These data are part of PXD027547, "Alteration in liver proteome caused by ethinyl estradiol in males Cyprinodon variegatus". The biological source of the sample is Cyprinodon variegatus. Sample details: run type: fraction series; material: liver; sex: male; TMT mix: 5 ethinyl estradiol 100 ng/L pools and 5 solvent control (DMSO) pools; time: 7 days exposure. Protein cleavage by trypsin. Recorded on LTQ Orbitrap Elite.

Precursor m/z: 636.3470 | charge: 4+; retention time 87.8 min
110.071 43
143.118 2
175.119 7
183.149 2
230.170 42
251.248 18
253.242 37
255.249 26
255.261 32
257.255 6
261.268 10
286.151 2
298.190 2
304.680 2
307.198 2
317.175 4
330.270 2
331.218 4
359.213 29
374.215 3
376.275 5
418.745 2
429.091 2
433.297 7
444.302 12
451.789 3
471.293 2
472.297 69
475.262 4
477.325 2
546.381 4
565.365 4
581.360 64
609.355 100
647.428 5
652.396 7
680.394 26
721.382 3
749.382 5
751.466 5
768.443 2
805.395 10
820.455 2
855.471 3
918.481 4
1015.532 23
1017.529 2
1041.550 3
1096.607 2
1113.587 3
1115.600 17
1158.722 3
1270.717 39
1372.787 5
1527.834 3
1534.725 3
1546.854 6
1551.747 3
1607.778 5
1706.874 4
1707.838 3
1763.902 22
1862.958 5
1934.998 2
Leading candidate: (+229.16)-EIHAVGC(+57.02)SSK(+229.16)PLGSWTAQR
Confidence: confident
PTMs: a TMT 6/10/11-plex tag on the N-terminus, carbamidomethylation on C7 and a TMT 6/10/11-plex tag on K10
Formula: C105[13C]8H182N30[15N]2O32S
Error: +2.4 ppm
Bonds covered: 14 of 18
Measured neutral mass: 2541.359 Da
Order taken from the database: G13-W15, A17-Q18
Peak identities: {"175.119": "y1", "374.215": "y3", "475.262": "y4", "805.395": "y7", "918.481": "y8", "1015.532": "y9", "1372.787": "y10", "1546.854": "y12", "1706.874": "y13", "1763.902": "y14", "1862.958": "y15", "359.213": "b1", "472.297": "b2", "609.355": "b3", "680.394": "b4", "418.745": "b6^2+", "1527.834": "b10", "286.151": "y2-17", "331.218": "a1", "444.302": "a2", "581.360": "a3", "652.396": "a4", "110.071": "H immonium", "230.170": "intact tag"}